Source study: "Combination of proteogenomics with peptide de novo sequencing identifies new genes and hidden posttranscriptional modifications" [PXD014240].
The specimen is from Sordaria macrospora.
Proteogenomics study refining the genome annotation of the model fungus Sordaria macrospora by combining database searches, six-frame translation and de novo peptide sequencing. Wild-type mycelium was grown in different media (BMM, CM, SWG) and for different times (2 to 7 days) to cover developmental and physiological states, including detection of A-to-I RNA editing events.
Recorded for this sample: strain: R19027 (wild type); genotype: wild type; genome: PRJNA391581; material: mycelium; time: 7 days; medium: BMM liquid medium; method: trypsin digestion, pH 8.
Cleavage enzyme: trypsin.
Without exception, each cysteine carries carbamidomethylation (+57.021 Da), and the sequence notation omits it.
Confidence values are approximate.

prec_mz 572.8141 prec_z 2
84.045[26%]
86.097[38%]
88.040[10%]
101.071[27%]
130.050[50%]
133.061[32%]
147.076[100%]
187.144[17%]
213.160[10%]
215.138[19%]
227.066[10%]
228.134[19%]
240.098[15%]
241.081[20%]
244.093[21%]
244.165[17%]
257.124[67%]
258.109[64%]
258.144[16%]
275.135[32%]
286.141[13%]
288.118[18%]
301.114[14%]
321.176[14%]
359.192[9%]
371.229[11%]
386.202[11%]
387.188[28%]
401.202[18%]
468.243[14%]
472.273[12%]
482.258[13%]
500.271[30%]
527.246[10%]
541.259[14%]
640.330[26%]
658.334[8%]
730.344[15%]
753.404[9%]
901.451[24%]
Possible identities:
  ITADVISAVQQ (very strong)
Modifications: none | Formula: C49H85N13O18 | Precursor error: +0.1 ppm | Explained intensity: 70% | Backbone bonds with an ion: 5 of 10 | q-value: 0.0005 | From protein: Cytosolic Fe-S cluster assembly factor CFD1 (SMACR_03158, A0A8S8ZU34) | Residues: 294-304
Explained peaks:
84.045 immonium Q-NH3
86.097 immonium L/I
88.040 immonium D
101.071 immonium Q
130.050 y(1)-NH3
147.076 y(1)
187.144 a(2)
213.160 int VI
215.138 b(2)
228.134 int VQ
257.124 y(2)-H2O
258.109 y(2)-NH3
258.144 int SAV
275.135 y(2)
286.141 int ADV
288.118 int TAD
371.229 int VISA
386.202 int SAVQ
387.188 int TADV
401.202 b(4)
472.273 a(5)
482.258 b(5)-H2O
500.271 b(5)
Another precursor seems to contribute: DQGIDFFSSK, charge 2, m/z 572.27; its peaks: b(2) 244.093, b(3) 301.114, y(3) 321.176, y(4) 468.243, y(6) 730.344